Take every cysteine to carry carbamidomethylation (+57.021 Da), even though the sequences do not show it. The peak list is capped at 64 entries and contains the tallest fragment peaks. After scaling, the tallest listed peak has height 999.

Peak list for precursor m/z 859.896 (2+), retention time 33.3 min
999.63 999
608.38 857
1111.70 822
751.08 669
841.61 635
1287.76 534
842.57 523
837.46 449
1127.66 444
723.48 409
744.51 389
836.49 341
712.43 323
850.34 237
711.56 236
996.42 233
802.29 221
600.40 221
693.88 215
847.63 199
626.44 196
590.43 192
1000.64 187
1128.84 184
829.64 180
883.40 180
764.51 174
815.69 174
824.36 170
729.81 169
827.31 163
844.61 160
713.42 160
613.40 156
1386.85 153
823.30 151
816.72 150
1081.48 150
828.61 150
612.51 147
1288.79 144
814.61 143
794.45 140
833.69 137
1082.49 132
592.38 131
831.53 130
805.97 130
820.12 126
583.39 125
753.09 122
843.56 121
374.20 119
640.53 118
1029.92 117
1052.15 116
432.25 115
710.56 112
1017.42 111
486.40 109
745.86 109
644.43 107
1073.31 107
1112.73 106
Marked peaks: {"y5": 608.38, "y6 +D": 723.48, "y7 +L": 836.49, "y8 +Y": 999.63, "y9 +K": 1127.66, "y10 +C": 1287.76, "y10 2+": 644.43, "y11 +V": 1386.85, "y12 2+ +N": 751.08, "b4": 432.25, "b5 +C": 592.38, "b7 +KY": 883.40, "b9 +LD": 1111.70, "y5-H2O": 590.43, "y8 isotope": 1000.64, "b9 isotope": 1112.73, "y9 isotope": 1128.84, "y10 isotope": 1288.79}
Peptide: SMNVCKYLDEQGFK, probability 99%
Modifications: only the fixed ones
Molecular formula: C74H115N19O24S2
Theoretical neutral mass: 1717.7804 Da
Backbone bonds with an ion: 8 of 13
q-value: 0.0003
Source protein: Putative sulfurtransferase YtwF (ytwF, O32072)
Species: Bacillus subtilis
Order not shown by the fragments: S1-M2, E10-K14

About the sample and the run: Sample from Bacillus subtilis subsp. subtilis str. 168. Conditions of this sample: strain: 168 trp+; material: cells (intracellular proteins); extract: Arg-C digest; method: LTQ Orbitrap Elite, CID. The fragmentation method was CID. Fragment m/z values are accurate only to about 0.5.